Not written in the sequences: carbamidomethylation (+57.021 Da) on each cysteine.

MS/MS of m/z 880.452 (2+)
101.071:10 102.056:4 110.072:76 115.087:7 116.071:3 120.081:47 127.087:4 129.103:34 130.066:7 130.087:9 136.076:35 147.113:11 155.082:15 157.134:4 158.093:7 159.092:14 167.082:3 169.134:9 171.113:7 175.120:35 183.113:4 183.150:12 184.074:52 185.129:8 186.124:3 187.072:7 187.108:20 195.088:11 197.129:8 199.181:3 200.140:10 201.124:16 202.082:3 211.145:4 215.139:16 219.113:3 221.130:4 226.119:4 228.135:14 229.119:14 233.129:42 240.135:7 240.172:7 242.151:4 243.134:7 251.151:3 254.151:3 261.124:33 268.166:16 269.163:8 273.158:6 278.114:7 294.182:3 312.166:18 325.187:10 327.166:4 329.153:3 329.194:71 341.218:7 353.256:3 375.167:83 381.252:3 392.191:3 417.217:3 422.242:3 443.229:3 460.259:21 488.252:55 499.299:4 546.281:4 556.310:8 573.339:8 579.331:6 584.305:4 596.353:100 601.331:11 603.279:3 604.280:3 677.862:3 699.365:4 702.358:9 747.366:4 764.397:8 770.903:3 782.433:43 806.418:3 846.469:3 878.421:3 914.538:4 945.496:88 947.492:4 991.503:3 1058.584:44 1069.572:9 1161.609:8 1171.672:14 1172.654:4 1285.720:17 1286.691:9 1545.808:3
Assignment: DVPYNLIYWPGIPGR
Certainty: fairly confident
Other possibilities: n/a
Formula: C85H122N20O21; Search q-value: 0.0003; Protein: Glutathione S-transferase (NCU04676, Q1K6E9); Residues: 83-97; Measured neutral mass: 1758.889 Da; Residues whose order the peaks leave open: D1-V2, P3-Y4, G11-I12, P13-G14
Matched peaks: 136.076 (Imm-Y); 158.093 (y1-NH3); 159.092 (Imm-W); 175.120 (y1); 187.108 (a2); 268.166 (internal PGI); 312.166 (y3-NH3); 325.187 (internal GIPG); 329.194 (y3); 341.218 (internal NLI); 375.167 (internal PYN); 422.242 (internal PGIPG); 488.252 (internal PYNL); 499.299 (y5); 579.331 (y6-NH3); 596.353 (y6); 702.358 (b6); 764.397 (internal PYNLIY); 782.433 (y7); 945.496 (y8); 1058.584 (y9); 1171.672 (y10); 1285.720 (y11); 1545.808 (y13)

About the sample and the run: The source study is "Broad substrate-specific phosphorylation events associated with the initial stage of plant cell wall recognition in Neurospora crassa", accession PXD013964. Material from Neurospora crassa was analysed. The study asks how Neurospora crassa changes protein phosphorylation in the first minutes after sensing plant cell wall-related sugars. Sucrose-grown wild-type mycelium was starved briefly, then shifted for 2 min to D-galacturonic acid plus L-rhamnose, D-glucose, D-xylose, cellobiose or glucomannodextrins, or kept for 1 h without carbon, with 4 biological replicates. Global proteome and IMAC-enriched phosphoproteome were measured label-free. Recorded for this sample: strain: FGSC 2489; genotype: wild type; medium: Vogel's salts, pre-grown on 2% sucrose; treatment: D-xylose; dose: 2 mM; time: 2 minute. enzyme=trypsin. MS/MS acquired on Q Exactive.